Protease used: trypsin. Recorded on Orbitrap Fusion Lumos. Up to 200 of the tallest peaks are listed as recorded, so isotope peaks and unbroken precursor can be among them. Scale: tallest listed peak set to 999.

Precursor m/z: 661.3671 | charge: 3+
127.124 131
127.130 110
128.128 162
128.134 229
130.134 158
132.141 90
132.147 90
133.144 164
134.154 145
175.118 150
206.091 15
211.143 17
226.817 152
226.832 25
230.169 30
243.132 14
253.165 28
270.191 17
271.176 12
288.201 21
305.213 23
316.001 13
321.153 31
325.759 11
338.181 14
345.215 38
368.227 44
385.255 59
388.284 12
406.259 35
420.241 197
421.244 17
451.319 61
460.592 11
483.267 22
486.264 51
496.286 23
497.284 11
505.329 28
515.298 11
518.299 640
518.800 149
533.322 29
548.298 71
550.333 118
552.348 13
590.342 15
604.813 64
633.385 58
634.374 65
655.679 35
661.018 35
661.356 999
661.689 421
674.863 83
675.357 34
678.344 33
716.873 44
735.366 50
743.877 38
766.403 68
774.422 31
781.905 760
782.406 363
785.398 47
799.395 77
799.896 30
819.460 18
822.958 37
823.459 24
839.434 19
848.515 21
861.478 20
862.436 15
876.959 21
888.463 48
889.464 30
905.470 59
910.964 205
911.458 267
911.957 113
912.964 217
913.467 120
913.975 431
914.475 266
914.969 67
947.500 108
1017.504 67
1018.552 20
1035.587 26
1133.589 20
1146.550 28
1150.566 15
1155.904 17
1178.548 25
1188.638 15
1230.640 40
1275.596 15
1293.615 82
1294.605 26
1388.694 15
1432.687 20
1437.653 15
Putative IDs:
1. (+304.21)-TVETPDLRTDLVYR (0.99)
Modifications: a TMTpro tag on the N-terminus | Formula: C81[13C]7H145N21[15N]2O28 | Backbone bonds with an ion: 8 of 13 | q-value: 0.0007 | Observed mass: 1981.079 Da | Order taken from the database: T4-D6, L7-R8, T9-D10, L11-V12
What each peak is:
| m/z | ion |
|---|---|
| 127.12 | reporter |
| 127.13 | reporter |
| 128.13 | reporter |
| 128.13 | reporter |
| 130.13 | reporter |
| 132.14 | reporter |
| 132.15 | reporter |
| 133.14 | reporter |
| 134.15 | reporter |
| 175.12 | y1 |
| 305.21 | tag ion |
| 321.15 | y2-17 |
| 338.18 | y2 |
| 406.26 | b1 |
| 486.26 | internal DLRT |
| 505.33 | b2 |
| 518.30 | y8^2 |
| 518.80 | y8^2 iso1 |
| 550.33 | y4 |
| 634.37 | b3 |
| 674.86 | y11^2 |
| 766.40 | y6 |
| 822.96 | b12^2 |
| 823.46 | b12^2 iso1 |
| 947.50 | b6 |
| 1035.59 | y8 |
| 1133.59 | y9-17 |
| 1230.64 | y10-17 |
Likely co-fragmented peptide: (+304.21)-DLRFEENFNQPIR/3 at m/z 661.35, with y2 288.20, y3 385.26, b2 533.32, y6 774.42, y7 888.46, y8 1017.50, y9 1146.55, y10 1293.62